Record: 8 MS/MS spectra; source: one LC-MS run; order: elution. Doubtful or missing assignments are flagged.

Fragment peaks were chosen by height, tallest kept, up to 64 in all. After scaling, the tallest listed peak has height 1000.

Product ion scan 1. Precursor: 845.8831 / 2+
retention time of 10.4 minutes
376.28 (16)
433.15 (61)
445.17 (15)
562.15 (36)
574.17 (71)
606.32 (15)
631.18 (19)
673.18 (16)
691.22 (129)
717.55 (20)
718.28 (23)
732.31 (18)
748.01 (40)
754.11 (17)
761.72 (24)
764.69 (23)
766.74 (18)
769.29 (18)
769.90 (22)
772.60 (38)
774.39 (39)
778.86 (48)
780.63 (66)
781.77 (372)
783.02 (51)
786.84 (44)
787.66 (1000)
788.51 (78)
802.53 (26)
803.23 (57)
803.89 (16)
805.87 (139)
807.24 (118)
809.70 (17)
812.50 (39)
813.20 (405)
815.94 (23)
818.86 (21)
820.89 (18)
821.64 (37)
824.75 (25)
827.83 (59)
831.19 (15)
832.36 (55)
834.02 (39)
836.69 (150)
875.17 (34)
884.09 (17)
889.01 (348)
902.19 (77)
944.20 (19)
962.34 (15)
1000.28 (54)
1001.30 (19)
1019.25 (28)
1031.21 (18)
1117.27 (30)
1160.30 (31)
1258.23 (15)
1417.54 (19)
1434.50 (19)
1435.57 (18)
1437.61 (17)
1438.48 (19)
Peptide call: [TMT6plex]-GSAEGSS[Phospho]DEEGK[TMT6plex]
Confidence: 90%
Could also be: [TMT6plex]-GSAEGS[Phospho]SDEEGK[TMT6plex], probability 5%
PTMs: a TMT 6/10/11-plex tag on the N-terminus, phosphorylation on S7 and a TMT 6/10/11-plex tag on K12; Elemental formula: C59[13C]8H110N15[15N]2O31P; Calculated monoisotopic mass: 1689.7500 Da; Error: +1.0 ppm; Matched intensity: 17%; Cleavages seen: 5 of 11; Order taken from the database: G1-E4, G5-S6, S7-D8, G11-K12
Fragment annotation under the best match:
| m/z | ion |
|---|---|
| 433.15 | y2 |
| 562.15 | y3 |
| 574.17 | b4 |
| 691.22 | y4 |
| 718.28 | b6 |
| 836.69 | p-18(2+) |
| 875.17 | y6-98 |
| 902.19 | b8-98 |
| 962.34 | y7-98 |
| 1000.28 | b8 |
| 1001.30 | b8+i |
| 1019.25 | y8-98 |
| 1117.27 | y8 |
| 1160.30 | b10-98 |

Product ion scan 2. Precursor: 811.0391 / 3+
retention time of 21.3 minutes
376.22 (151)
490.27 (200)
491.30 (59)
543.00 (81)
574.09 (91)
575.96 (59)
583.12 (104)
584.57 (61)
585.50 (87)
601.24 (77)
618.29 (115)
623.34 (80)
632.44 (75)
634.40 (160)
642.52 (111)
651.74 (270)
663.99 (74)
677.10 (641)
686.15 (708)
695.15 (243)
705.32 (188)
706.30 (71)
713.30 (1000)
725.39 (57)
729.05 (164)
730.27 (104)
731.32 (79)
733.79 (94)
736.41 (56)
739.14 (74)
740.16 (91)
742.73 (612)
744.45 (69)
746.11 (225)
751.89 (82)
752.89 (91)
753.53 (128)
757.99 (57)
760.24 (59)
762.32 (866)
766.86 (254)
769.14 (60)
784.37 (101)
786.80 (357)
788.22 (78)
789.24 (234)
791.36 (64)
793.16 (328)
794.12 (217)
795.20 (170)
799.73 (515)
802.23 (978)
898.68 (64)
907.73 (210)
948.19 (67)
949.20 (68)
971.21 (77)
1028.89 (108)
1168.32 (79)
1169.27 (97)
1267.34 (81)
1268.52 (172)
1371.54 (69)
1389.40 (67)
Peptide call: [TMT6plex]-S[Phospho]VNEENGEVSEDQSQNK[TMT6plex]
Confidence: 90%
PTMs: a TMT 6/10/11-plex tag on the N-terminus, phosphorylation on S1 and a TMT 6/10/11-plex tag on K17; Elemental formula: C89[13C]8H158N25[15N]2O43P; Calculated monoisotopic mass: 2430.0954 Da; Error: +0.0 ppm; Matched intensity: 26%; Cleavages seen: 10 of 16; Order taken from the database: S1-E4, E5-N6, G7-E8, S10-E11
Fragment annotation:
| m/z | ion |
|---|---|
| 376.22 | y1 |
| 490.27 | y2 |
| 491.30 | y2+i |
| 583.12 | y8(2+) |
| 585.50 | b9-98(2+) |
| 601.24 | y3-17 |
| 618.29 | y3 |
| 623.34 | y9-18(2+) |
| 632.44 | y9(2+) |
| 634.40 | b9(2+) |
| 705.32 | y4 |
| 706.30 | y4+i |
| 725.39 | y11(2+) |
| 739.14 | b4 |
| 742.73 | b11(2+) |
| 799.73 | b12(2+) |
| 907.73 | b14(2+) |
| 1028.89 | b16(2+) |
| 1168.32 | b8 |
| 1267.34 | b9 |

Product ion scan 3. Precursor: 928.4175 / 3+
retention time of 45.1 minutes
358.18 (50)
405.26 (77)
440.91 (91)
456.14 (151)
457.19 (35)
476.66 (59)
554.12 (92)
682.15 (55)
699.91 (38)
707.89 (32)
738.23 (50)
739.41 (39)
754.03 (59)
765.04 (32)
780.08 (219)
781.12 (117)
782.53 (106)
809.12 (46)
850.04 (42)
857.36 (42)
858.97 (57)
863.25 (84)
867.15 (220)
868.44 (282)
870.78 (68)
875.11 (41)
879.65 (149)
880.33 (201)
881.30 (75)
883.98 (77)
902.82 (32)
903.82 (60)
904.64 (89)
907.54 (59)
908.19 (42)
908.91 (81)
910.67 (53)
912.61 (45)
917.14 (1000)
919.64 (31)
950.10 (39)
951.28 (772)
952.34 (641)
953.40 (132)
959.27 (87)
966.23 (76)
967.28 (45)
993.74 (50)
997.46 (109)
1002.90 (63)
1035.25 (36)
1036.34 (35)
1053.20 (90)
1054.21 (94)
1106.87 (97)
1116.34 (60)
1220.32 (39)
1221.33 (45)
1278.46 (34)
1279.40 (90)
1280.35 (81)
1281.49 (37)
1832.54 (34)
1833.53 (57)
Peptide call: [TMT6plex]-GAPPGEAAAPGDGPGGGGSGGLSPEPS[Phospho]DR
Confidence: 85%
PTMs: a TMT 6/10/11-plex tag on the N-terminus and phosphorylation on S27; Elemental formula: C109[13C]4H177N33[15N]O46P; Calculated monoisotopic mass: 2782.2398 Da; Error: -3.3 ppm; Matched intensity: 54%; Cleavages seen: 10 of 28; Order taken from the database: G1-A2, P3-E6, G11-D12, G13-L22, P24-E25, P26-R29
Fragment annotation:
| m/z | ion |
|---|---|
| 358.18 | b2 |
| 440.91 | b8(2+) |
| 456.14 | y4-98 |
| 554.12 | y4 |
| 682.15 | y6-98 |
| 738.23 | b6 |
| 780.08 | y6 |
| 781.12 | y6+i |
| 782.53 | y17(2+) |
| 809.12 | b7 |
| 867.15 | y7 |
| 868.44 | y19(2+) |
| 880.33 | b8 |
| 881.30 | b8+i |
| 917.14 | y20(2+) |
| 951.28 | b9 |
| 959.27 | b22(2+) |
| 1106.87 | b25-18(2+) or b25-17(2+) |
| 1221.33 | y12-17 |
| 1278.46 | y13-17 |
| 1832.54 | y20 |

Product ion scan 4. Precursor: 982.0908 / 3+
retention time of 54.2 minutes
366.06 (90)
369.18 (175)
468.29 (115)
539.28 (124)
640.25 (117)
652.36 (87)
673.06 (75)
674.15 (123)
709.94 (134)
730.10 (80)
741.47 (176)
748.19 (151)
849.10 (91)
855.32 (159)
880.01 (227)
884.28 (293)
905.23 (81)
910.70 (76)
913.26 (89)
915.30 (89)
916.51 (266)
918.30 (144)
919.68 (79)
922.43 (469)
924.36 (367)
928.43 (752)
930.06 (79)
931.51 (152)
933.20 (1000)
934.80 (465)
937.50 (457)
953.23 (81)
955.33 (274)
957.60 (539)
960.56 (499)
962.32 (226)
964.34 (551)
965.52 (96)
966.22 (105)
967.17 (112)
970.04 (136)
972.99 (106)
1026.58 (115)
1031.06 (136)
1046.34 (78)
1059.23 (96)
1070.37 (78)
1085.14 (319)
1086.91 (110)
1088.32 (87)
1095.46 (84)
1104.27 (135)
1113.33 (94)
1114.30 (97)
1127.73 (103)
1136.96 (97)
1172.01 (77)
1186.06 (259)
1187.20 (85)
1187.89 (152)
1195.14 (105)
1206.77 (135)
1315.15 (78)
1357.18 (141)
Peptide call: [TMT6plex]-IM[Oxidation]EETS[Phospho]GIEEEEEEENTTAVHGR
Confidence: 75%
Could also be: [TMT6plex]-IM[Oxidation]EET[Phospho]SGIEEEEEEENTTAVHGR, probability 20%
Fragment annotation under the best match:
| m/z | ion |
|---|---|
| 369.18 | y3 |
| 468.29 | y4 |
| 539.28 | y5 |
| 640.25 | y6 |
| 741.47 | y7 |
| 748.19 | b4 |
| 855.32 | y8 |
| 880.01 | y15(2+) |
| 916.51 | b13(2+) |
| 918.30 | b6-98 |
| 1088.32 | b8-98 |
| 1095.46 | y10-18 |
| 1113.33 | y10 |
| 1357.18 | b21(2+) |

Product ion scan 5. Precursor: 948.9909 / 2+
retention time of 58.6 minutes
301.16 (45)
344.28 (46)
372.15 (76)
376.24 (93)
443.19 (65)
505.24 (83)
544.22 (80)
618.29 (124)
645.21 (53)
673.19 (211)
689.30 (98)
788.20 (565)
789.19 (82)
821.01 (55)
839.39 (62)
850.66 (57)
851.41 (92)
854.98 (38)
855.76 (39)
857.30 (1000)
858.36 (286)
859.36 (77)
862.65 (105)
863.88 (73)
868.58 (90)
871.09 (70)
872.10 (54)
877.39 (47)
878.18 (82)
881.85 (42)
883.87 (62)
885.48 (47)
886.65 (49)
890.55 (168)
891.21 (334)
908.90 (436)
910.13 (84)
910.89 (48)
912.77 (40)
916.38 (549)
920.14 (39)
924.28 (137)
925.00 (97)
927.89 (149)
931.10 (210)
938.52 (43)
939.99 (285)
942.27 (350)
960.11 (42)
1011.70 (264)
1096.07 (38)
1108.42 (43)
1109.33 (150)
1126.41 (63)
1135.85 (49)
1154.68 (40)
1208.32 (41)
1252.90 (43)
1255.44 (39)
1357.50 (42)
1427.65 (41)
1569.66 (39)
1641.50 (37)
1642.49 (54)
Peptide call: [TMT6plex]-AAATEDAT[Phospho]PAALEK[TMT6plex]
Confidence: 99%
PTMs: a TMT 6/10/11-plex tag on the N-terminus, phosphorylation on T8 and a TMT 6/10/11-plex tag on K14; Elemental formula: C73[13C]8H136N17[15N]2O30P; Calculated monoisotopic mass: 1895.9647 Da; Error: +1.3 ppm; Matched intensity: 52%; Cleavages seen: 11 of 13; Order taken from the database: A7-T8, P9-A10
Fragment annotation:
| m/z | ion |
|---|---|
| 301.16 | b1 |
| 344.28 | a2 |
| 372.15 | b2 |
| 376.24 | y1 |
| 443.19 | b3 |
| 505.24 | y2 |
| 544.22 | b4 |
| 618.29 | y3 |
| 645.21 | a5 |
| 673.19 | b5 |
| 689.30 | y4 |
| 788.20 | b6 |
| 789.19 | b6+i |
| 839.39 | y6-18 |
| 857.30 | y6 |
| 858.36 | y6+i |
| 939.99 | p-18(2+) |
| 942.27 | b8-98 |
| 1011.70 | y8-98 |
| 1109.33 | y8 |
| 1126.41 | y9-98 |
| 1208.32 | b10 |
| 1255.44 | y10-98 |
| 1427.65 | y12-98 |

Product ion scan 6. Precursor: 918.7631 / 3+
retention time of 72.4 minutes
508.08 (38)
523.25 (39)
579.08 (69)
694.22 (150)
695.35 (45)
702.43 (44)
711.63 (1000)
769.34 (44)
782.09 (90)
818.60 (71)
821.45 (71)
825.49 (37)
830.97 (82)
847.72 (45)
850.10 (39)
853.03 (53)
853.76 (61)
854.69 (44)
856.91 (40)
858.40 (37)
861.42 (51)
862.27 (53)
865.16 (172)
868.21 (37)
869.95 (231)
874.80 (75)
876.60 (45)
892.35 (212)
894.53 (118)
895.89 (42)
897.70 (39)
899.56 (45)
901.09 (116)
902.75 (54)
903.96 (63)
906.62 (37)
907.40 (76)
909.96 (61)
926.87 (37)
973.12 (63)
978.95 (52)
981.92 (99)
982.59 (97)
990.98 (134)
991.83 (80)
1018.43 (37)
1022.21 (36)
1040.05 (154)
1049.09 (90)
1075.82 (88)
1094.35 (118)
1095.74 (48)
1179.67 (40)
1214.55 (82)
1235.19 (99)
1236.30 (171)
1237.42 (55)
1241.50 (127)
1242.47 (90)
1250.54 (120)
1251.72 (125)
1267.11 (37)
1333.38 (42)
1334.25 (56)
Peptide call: [TMT6plex]-SFDDEES[Phospho]VDGNRPSSAASAFK[TMT6plex]
Confidence: 80%
Fragment annotation:
| m/z | ion |
|---|---|
| 523.25 | y2 |
| 579.08 | b3 |
| 694.22 | b4 |
| 695.35 | b4+i |
| 711.63 | y12(2+) |
| 782.09 | b12-98(2+) |
| 818.60 | y14(2+) |
| 830.97 | b12(2+) |
| 853.03 | y15-98(2+) |
| 892.35 | y7-18 |
| 981.92 | y17-98(2+) |
| 1094.35 | y9 |
| 1250.54 | y10 |
| 1333.38 | b9 |

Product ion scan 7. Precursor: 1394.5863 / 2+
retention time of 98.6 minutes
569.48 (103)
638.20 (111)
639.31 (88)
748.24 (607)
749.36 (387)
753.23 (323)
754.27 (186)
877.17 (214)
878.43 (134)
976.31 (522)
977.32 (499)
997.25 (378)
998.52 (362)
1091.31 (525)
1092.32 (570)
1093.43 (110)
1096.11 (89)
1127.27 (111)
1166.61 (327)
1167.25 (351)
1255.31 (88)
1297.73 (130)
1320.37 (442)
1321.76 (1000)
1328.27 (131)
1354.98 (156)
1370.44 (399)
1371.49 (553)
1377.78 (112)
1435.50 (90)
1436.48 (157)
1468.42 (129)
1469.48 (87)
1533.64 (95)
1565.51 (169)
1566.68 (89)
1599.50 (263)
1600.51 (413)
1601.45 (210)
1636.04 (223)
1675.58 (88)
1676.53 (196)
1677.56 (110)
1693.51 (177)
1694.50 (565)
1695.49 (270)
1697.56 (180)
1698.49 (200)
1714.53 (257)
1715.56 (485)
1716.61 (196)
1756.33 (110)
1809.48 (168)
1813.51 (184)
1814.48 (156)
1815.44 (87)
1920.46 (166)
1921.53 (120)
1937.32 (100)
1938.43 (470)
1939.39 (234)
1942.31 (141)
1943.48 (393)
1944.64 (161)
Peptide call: [TMT6plex]-EPLS[Phospho]DEDEEDNDDVEPISEFR
Confidence: 99%
PTMs: a TMT 6/10/11-plex tag on the N-terminus and phosphorylation on S4; Elemental formula: C110[13C]4H172N26[15N]O52P; Calculated monoisotopic mass: 2787.1487 Da; Error: +3.4 ppm; Matched intensity: 40%; Cleavages seen: 8 of 20; Order taken from the database: E1-P2, L3-D7, N11-D12, P16-R21
Fragment annotation:
| m/z | ion |
|---|---|
| 638.20 | b4-98 |
| 748.24 | y6 |
| 753.23 | b5-98 |
| 754.27 | b5-98+i |
| 877.17 | y7 |
| 976.31 | y8 |
| 997.25 | b7-98 |
| 1091.31 | y9 |
| 1167.25 | y19(2+) |
| 1255.31 | b9-98 |
| 1320.37 | y11 |
| 1370.44 | b10-98 |
| 1435.50 | y12 |
| 1468.42 | b10 |
| 1469.48 | b10+i |
| 1565.51 | b11-17 |
| 1566.68 | b11-17+i |
| 1599.50 | b12-98 |
| 1675.58 | y14-18 |
| 1676.53 | y14-17 |
| 1677.56 | y14-17+i |
| 1693.51 | y14 |
| 1697.56 | b12 |
| 1698.49 | b12+i |
| 1714.53 | b13-98 |
| 1813.51 | b14-98 |
| 1814.48 | b14-98+i |

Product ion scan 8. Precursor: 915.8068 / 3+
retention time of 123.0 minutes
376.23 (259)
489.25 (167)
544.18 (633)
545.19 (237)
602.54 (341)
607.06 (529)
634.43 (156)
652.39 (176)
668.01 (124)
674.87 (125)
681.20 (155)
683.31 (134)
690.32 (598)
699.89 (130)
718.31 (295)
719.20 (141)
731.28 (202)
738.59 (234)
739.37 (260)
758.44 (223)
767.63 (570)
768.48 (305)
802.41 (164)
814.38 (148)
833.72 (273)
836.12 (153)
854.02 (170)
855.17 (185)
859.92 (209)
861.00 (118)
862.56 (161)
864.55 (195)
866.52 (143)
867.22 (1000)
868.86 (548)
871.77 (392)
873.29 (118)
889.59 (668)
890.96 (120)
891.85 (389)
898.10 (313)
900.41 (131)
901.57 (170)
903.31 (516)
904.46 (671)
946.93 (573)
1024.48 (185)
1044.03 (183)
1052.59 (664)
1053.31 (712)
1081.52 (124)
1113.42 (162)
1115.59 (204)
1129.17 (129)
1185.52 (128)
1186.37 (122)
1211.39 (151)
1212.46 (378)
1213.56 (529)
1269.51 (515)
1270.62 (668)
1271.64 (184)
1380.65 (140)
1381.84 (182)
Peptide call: [TMT6plex]-GSTS[Phospho]PDLLMHQGPPDTAEIIK[TMT6plex]
Confidence: 70%
Could also be: [TMT6plex]-GS[Phospho]TSPDLLMHQGPPDTAEIIK[TMT6plex], probability 20%; [TMT6plex]-GST[Phospho]SPDLLMHQGPPDTAEIIK[TMT6plex], probability 10%
Fragment annotation under the best match:
| m/z | ion |
|---|---|
| 376.23 | y1 |
| 489.25 | y2 |
| 544.18 | b4-98 |
| 545.19 | b4-98+i |
| 602.54 | y3 |
| 607.06 | y9(2+) |
| 674.87 | b10(2+) |
| 690.32 | b11-98(2+) or y11-18(2+) |
| 718.31 | b12-98(2+) |
| 731.28 | y4 |
| 738.59 | b11(2+) |
| 767.63 | b12(2+) or y12(2+) |
| 802.41 | y5 |
| 833.72 | y13(2+) |
| 864.55 | b14(2+) |
| 903.31 | y6 |
| 946.93 | y15(2+) |
| 1052.59 | y17(2+) |
| 1113.42 | b9-98 |
| 1115.59 | y8 |
| 1129.17 | b19(2+) |
| 1185.52 | b20(2+) |
| 1211.39 | b9 |
| 1212.46 | y9 |
| 1269.51 | y10 |

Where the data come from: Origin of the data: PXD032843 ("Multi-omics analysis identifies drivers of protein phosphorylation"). Sample species: Mus musculus. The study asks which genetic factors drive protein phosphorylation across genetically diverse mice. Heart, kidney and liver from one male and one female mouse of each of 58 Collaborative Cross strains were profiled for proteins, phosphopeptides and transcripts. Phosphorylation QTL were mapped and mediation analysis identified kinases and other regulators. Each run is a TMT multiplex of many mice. The proteins had been digested by trypsin. Fragmentation | CID. Fragment m/z values are accurate only to about 0.5.